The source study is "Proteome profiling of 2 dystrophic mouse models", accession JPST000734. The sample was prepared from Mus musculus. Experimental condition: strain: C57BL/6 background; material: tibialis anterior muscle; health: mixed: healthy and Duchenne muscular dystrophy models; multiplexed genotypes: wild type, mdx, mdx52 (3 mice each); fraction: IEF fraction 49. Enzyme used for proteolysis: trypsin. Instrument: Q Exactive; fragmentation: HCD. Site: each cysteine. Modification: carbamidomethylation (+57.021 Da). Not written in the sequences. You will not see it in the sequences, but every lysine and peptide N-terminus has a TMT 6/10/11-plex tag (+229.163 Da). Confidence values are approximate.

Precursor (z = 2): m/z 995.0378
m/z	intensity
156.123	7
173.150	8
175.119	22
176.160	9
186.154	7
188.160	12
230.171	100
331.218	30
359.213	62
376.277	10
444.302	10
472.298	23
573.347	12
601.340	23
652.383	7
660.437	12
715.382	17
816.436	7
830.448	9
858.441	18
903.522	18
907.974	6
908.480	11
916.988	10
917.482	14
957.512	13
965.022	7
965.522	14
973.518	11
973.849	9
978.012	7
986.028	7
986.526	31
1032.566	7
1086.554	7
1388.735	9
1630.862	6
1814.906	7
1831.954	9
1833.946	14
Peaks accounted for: 175.119 is y1, 660.437 is y3, 903.522 is y5, 1032.566 is y6, 1388.735 is y9, 1630.862 is y11, 359.213 is b1, 472.298 is b2, 601.340 is b3, 715.382 is b4, 858.441 is b5, 957.512 is b6, 1086.554 is b7, 907.974 is b11²⁺, 331.218 is a1, 444.302 is a2, 573.347 is a3, 830.448 is a5, 986.028 is prec-H2O²⁺, 986.526 is prec-NH3²⁺, 230.171 is intact tag, 908.480 is b11²⁺+i
Assignment: ELENE[+14.0157]VENEQKR
ID confidence: fairly high
Modifications: methylation on E5
Chemical formula: C78[13C]8H143N21[15N]2O30
Theoretical neutral mass: 1988.0580 Da
Precursor error: +1.5 ppm
Bonds covered: 9 of 11